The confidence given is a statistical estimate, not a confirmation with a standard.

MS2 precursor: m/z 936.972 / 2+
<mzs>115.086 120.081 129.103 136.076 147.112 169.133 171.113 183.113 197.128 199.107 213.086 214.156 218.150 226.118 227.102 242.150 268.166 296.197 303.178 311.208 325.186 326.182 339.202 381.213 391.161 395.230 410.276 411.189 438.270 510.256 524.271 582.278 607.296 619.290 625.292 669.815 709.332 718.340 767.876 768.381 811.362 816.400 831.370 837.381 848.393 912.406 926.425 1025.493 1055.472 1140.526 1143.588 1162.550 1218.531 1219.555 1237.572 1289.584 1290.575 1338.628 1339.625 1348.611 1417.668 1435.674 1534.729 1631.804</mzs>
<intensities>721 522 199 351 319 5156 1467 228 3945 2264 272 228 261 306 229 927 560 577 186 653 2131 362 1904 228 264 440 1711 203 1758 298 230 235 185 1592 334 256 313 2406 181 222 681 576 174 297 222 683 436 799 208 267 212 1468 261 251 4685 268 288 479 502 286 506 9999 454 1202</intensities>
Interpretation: AGIPVPTPDLTWDEYAK
P(correct): 99%
Other candidates: -
Mods: none; Chemical formula: C87H129N19O27; Matched intensity: 83%; Bond coverage: 13 of 16; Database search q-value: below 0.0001; Taxon: Rhizobium johnstonii; Measured neutral mass: 1871.929 Da; Order not shown by the fragments: A1-I3, W12-D13
What each peak is: y1+ at 147.112 | y2+ at 218.150 | y3+ at 381.213 | y4+ at 510.256 | y6+ at 811.362 | y7+ at 912.406 | y8+ at 1025.493 | y9+ at 1140.526 | y10+ at 1237.572 | y10++ at 619.290 | y11+ at 1338.628 | y11++ at 669.815 | y12+ at 1435.674 | y12++ at 718.340 | y13+ at 1534.729 | y13++ at 767.876 | y14+ at 1631.804 | y14++ at 816.400 | b3+ at 242.150 | b4+ at 339.202 | b5+ at 438.270 | y1-H2O+ at 129.103 | y10-H2O+ at 1219.555 | y12-H2O+ at 1417.668 | y12-H2O++ at 709.332 | a3+ at 214.156 | a4+ at 311.208 | a5+ at 410.276 | internal-PV-CO at 169.133 | internal-GI at 171.113 | internal-PV at 197.128 | internal-PT at 199.107 | internal-PD at 213.086 | internal-GIP at 268.166 | internal-PVPT at 395.230 | internal-PTPD at 411.189 | internal-PTPDL at 524.271 | immonium Y at 136.076 | y13++ isotope at 768.381 | y11+ isotope at 1339.625
Looks chimeric with: TNNLQYNPVVFENLPEVNAAYDAGR/3 at m/z 936.79, with y3+ at 303.178 | y8+ at 837.381 | b7+ at 848.393 | y11+ at 1162.550

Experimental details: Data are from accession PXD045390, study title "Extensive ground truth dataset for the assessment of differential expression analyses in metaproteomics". Enzyme: trypsin. Instrument = Orbitrap Exploris 480; fragmentation = HCD.